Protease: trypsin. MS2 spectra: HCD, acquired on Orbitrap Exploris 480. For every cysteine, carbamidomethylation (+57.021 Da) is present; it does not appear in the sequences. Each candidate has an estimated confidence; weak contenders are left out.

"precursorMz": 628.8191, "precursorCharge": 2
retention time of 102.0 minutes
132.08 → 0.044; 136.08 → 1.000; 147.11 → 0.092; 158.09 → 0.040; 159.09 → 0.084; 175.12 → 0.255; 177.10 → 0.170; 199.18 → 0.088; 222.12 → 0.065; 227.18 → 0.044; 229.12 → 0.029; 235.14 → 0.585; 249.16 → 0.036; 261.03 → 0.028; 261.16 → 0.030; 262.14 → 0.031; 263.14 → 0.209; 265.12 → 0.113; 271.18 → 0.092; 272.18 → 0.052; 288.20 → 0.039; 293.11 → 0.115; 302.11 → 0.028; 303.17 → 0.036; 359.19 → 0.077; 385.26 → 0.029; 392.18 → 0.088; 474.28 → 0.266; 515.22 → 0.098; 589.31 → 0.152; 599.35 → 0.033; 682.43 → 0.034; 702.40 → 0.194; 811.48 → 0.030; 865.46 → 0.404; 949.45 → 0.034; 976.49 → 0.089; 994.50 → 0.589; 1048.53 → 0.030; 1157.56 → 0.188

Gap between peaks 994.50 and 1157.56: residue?
The spacing comes out at 163.06. That corresponds to tyrosine (Y), residue mass 163.06.

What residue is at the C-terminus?
That is arginine (R).

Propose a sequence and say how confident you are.
VYEYLDWIR
Confidence in the match: confident
Alternative assignments: nothing close

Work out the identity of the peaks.
y1 175.12; y2 288.20; y3 474.28; y4 589.31; y5 702.40; y6 865.46; y7 994.50; y8 1157.56; b2 263.14; b3 392.18; y1-17 158.09; y2-17 271.18; y7-18 976.49; a2 235.14; int(LD) 229.12; int(YE-28) 265.12; int(YE) 293.11; int(DW) 302.11; imm. Y 136.08; imm. W 159.09

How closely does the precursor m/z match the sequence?
Error in ppm: -0.1 (calculated m/z 628.8191).

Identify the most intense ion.
m/z 136.08 represents imm. Y, namely the immonium ion of tyrosine.

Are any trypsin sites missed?
There are none.